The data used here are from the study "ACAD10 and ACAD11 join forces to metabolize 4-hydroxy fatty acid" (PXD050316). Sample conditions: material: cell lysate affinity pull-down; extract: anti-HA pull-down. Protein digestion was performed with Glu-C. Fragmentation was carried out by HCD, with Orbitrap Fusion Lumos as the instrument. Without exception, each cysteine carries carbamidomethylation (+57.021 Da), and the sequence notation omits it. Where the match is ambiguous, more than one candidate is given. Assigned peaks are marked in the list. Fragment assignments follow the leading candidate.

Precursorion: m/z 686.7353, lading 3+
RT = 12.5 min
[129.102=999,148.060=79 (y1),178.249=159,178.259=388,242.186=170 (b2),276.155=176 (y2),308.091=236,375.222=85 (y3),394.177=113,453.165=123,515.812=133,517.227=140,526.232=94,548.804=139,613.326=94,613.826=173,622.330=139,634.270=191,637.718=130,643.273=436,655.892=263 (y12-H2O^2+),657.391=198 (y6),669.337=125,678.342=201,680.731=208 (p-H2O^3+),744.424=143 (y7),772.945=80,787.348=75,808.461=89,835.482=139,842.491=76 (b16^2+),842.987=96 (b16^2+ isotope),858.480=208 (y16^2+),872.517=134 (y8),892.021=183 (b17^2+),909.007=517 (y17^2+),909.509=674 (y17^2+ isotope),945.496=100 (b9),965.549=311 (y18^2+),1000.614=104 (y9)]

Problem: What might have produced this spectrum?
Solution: KLTTASQTNIKKSPGKVKE
Estimated confidence: 99%

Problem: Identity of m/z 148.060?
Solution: The signal at m/z 148.060 is annotated y1: the last residue (E), charge 1+.